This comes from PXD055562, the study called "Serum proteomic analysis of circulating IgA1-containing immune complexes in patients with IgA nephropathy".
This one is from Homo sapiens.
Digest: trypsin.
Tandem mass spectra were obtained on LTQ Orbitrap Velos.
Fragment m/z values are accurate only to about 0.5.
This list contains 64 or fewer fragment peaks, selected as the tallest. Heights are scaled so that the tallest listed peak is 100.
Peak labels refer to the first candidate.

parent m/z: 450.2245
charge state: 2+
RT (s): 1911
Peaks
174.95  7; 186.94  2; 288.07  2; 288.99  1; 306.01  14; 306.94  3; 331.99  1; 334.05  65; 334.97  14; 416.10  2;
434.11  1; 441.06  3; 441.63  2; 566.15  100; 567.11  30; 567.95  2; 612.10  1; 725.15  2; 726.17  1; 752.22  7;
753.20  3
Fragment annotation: 174.95 is y1; 288.07 is y2; 306.01 is a3; 334.05 is b3; 441.06 is parent-H2O++; 566.15 is y4; 567.11 is y4 iso1; 612.10 is b5; 725.15 is b6; 726.17 is b6 iso1; 752.22 is y6; 753.20 is y6 iso1
Ranking:
1. FEGMFIR (0.75)